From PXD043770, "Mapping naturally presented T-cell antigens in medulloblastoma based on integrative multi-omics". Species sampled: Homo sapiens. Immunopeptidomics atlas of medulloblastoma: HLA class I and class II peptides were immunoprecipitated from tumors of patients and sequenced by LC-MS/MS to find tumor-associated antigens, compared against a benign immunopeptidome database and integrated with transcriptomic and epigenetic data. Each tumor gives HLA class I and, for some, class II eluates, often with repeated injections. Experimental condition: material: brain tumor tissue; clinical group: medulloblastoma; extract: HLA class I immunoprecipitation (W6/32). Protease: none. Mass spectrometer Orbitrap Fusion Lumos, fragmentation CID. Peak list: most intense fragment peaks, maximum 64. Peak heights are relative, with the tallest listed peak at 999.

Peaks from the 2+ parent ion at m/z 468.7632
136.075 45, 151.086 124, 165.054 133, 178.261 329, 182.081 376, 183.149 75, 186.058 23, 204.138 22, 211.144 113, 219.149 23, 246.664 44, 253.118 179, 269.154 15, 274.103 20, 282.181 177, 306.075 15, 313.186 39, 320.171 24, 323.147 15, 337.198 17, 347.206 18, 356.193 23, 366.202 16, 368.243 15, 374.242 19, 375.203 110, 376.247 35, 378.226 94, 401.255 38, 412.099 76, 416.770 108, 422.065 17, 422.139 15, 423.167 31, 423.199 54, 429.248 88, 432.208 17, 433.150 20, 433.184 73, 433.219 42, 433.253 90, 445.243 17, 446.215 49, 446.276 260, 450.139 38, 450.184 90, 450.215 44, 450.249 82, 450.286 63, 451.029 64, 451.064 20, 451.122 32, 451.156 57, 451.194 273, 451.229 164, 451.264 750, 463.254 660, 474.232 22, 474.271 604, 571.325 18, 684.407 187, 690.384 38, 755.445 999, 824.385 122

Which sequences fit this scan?
FVGGLPLAY
Probability correct: 99%

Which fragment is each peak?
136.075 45 imm Y, 151.086 124 ?, 165.054 133 ?, 178.261 329 ?, 182.081 376 y1, 183.149 75 internal LP-CO, 186.058 23 ?, 204.138 22 ?, 211.144 113 internal LP, 219.149 23 a2, 246.664 44 ?, 253.118 179 y2, 269.154 15 ?, 274.103 20 ?, 282.181 177 internal PLA, 306.075 15 ?, 313.186 39 ?, 320.171 24 ?, 323.147 15 ?, 337.198 17 ?, 347.206 18 ?, 356.193 23 ?, 366.202 16 y3, 368.243 15 ?, 374.242 19 ?, 375.203 110 ?, 376.247 35 ?, 378.226 94 ?, 401.255 38 ?, 412.099 76 ?, 416.770 108 ?, 422.065 17 ?, 422.139 15 ?, 423.167 31 ?, 423.199 54 ?, 429.248 88 ?, 432.208 17 ?, 433.150 20 ?, 433.184 73 ?, 433.219 42 ?, 433.253 90 ?, 445.243 17 y4-H2O, 446.215 49 ?, 446.276 260 a5, 450.139 38 ?, 450.184 90 ?, 450.215 44 ?, 450.249 82 ?, 450.286 63 ?, 451.029 64 ?, 451.064 20 ?, 451.122 32 ?, 451.156 57 ?, 451.194 273 ?, 451.229 164 ?, 451.264 750 ?, 463.254 660 y4, 474.232 22 ?, 474.271 604 b5, 571.325 18 b6, 684.407 187 b7, 690.384 38 y7, 755.445 999 b8, 824.385 122 ?

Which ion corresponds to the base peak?
The ion observed at m/z 755.445 is b8. It represents the first 8 residues (FVGGLPLA), charge 1+.

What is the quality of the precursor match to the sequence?
Calculated m/z 468.7631 implies an error of +0.2 ppm.

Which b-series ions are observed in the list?
b5, b6, b7 and b8.

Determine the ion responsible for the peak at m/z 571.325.
What appears at m/z 571.325 is b6, namely the first 6 residues (FVGGLP), charge 1+.